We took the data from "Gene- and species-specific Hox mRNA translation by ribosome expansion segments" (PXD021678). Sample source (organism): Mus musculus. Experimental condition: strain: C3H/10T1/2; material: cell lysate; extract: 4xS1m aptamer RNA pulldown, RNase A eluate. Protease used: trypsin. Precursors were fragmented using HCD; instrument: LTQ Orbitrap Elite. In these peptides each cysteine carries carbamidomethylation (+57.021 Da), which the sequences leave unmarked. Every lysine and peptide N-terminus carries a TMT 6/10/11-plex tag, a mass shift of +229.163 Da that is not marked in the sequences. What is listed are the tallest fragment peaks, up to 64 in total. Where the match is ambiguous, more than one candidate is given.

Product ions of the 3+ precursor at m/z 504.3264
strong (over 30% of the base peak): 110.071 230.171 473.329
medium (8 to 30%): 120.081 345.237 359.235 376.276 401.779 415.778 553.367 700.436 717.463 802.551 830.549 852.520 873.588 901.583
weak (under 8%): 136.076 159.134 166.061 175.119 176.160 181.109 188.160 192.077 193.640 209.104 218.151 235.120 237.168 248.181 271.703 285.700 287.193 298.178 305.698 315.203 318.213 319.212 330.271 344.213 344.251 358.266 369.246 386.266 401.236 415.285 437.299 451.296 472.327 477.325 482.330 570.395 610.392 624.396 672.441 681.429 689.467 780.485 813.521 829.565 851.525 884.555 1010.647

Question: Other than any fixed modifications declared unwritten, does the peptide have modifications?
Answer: None.

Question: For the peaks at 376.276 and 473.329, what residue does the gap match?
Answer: It works out to 97.053, which fits proline (P) (residue mass 97.053).

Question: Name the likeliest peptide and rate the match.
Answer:
1. RLAFIAHPK	almost certain

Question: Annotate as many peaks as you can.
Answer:
110.07: Imm-H
120.08: Imm-F
181.11: internal AH-CO
193.64: b1++
209.10: internal AH
230.17: tag ion
235.12: internal HP
237.17: y2++
285.70: b3++
305.70: y3++
358.27: y1-H2O+
359.24: b4++
376.28: y1+
415.78: b5++
451.30: b6++
473.33: y2+
482.33: b2-NH3+
553.37: b3-NH3+
570.40: b3+
610.39: y3+
681.43: y4+
689.47: a4+
700.44: b4-NH3+
717.46: b4+
802.55: a5+
813.52: b5-NH3+
830.55: b5+
873.59: a6+
884.56: b6-NH3+
901.58: b6+